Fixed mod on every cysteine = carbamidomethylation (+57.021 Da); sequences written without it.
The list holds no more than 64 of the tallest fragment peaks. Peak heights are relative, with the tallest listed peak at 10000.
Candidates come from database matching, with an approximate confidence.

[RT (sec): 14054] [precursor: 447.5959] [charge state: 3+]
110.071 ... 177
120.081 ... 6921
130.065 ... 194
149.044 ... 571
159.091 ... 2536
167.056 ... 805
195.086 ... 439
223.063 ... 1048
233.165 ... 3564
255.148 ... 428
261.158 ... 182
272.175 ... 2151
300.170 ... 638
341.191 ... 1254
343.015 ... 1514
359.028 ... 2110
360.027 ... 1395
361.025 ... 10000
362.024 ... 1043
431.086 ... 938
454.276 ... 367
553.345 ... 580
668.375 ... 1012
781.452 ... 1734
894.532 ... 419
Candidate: FIWLLDVIGHK [99%]
Modified residues: none; Precursor mass error: +0.5 ppm; Backbone bonds with an ion: 7 of 10; Source protein: Sulfurtransferase (rhdA, Q88DC0); Protein's organism: Pseudomonas putida; Neutral mass: 1339.766 Da
Peak annotations:
- 110.071: immonium H
- 120.081: immonium F
- 159.091: immonium W
- 195.086: int GH
- 233.165: a2
- 261.158: b2
- 272.175: int IW-CO
- 300.170: int IW
- 341.191: y3
- 454.276: y4
- 553.345: y5
- 668.375: y6
- 781.452: y7
- 894.532: y8

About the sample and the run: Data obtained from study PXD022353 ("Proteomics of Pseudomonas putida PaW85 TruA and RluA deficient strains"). The biological source of the sample is Pseudomonas putida KT2440. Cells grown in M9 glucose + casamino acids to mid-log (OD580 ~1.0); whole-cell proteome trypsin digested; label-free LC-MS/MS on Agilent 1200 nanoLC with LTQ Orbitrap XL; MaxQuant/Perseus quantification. Peptides were generated by digestion with trypsin. The instrument in this experiment was LTQ Orbitrap XL.